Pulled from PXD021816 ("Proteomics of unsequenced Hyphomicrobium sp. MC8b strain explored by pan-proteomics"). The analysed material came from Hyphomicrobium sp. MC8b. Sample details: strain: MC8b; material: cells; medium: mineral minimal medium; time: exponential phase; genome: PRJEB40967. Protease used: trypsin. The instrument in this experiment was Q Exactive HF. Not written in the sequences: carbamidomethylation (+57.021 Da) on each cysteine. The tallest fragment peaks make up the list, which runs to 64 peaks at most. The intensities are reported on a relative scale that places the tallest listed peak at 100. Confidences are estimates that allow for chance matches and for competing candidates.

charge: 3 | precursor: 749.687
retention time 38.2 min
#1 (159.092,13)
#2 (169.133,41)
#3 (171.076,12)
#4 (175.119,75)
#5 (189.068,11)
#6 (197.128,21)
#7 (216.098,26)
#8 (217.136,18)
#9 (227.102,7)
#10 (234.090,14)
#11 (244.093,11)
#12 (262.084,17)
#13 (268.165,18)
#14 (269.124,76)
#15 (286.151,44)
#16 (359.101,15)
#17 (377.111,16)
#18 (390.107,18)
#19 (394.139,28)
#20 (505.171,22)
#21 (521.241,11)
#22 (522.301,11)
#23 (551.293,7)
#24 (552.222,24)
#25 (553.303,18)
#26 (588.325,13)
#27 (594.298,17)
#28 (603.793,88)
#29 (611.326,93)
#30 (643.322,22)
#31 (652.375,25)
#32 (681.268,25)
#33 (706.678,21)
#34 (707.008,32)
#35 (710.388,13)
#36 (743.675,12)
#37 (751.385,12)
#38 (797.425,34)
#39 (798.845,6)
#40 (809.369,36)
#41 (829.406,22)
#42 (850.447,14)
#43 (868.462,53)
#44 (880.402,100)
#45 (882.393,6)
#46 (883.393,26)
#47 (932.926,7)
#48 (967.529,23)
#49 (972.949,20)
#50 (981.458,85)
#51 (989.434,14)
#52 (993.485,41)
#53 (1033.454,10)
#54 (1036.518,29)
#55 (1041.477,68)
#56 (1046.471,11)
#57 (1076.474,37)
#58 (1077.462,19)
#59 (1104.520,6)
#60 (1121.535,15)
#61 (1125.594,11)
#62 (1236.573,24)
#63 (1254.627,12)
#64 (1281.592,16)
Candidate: ERPVAVCNDISCWSQNRR [90%]
Matched intensity: 41%
Bond coverage: 7 of 17
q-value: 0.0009
Order not shown by the fragments: E1-R2, C7-D9, I10-R17
Peaks accounted for: 159.092 Imm-W, 175.119 y1, 268.165 int. PVA, 269.124 b2-NH3, 286.151 b2, 390.107 int. CND, 521.241 b9++, 553.303 b5, 603.793 y9++, 643.322 y5-NH3, 652.375 b6, 743.675 precursor-H2O+++, 829.406 y6-NH3, 883.393 y14++, 932.926 y15++, 972.949 y16-NH3++, 981.458 y16++, 989.434 y7-NH3, 1041.477 b9, 1076.474 y8-NH3
Probably co-isolated: CTDQIAKEMMDR, 2+, precursor 749.33. Ions: 262.084 b2, 377.111 b3, 505.171 b4, 552.222 y4, 681.268 y5, 880.402 y7, 993.485 y8, 1077.462 b9, 1121.535 y9, 1236.573 y10